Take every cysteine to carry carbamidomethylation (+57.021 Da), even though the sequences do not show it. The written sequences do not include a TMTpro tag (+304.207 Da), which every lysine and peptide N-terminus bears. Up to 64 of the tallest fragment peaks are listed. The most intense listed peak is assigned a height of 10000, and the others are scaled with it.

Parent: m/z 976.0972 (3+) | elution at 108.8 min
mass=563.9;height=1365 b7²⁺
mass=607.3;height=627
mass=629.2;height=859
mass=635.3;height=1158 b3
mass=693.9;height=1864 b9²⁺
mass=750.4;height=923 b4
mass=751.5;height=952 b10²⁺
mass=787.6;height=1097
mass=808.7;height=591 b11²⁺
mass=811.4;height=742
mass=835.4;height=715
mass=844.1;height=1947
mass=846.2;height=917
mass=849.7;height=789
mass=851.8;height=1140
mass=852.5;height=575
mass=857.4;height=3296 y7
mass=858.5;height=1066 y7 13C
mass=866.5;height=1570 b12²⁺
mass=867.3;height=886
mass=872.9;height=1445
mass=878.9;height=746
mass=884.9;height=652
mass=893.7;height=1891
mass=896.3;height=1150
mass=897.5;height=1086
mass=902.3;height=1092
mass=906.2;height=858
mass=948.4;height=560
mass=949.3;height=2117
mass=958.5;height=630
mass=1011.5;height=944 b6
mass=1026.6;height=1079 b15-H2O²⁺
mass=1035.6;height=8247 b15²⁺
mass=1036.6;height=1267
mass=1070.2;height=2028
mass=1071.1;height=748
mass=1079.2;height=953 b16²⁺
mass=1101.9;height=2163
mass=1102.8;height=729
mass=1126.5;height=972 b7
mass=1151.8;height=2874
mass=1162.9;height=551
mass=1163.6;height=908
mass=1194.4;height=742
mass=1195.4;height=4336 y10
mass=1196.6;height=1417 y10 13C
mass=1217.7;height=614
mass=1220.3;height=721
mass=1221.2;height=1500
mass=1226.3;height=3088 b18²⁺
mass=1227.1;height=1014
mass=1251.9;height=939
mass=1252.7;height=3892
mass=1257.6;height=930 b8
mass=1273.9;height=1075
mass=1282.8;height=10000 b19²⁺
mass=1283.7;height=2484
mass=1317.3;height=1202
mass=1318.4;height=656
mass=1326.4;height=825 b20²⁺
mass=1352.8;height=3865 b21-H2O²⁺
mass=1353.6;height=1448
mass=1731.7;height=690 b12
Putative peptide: TQTDFNDMEDDDPQISYMISAW
Confidence in the match: 90%
Theoretical neutral mass: 2925.2645 Da
Error: +1.8 ppm
Bond coverage: 14 of 21
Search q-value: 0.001
Organism: Homo sapiens
Order not fixed by the main ion series: T1-T3, F5-N6, P13-I15, Y17-M18, A21-W22

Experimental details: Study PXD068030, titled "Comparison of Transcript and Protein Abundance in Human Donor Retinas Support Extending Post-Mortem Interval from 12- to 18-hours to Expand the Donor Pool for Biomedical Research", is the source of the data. The specimen is from Homo sapiens. Experimental condition: material: retina (macular punch inferior to fovea); mixed in multiplex: post-mortem interval 12 h and 18 h, 7 donors; fraction: high pH fraction 20% acetonitrile. Protein digestion was performed with trypsin. MS/MS on Orbitrap Eclipse, fragmentation by CID. Fragments were measured at unit resolution, so match them within 0.5 m/z.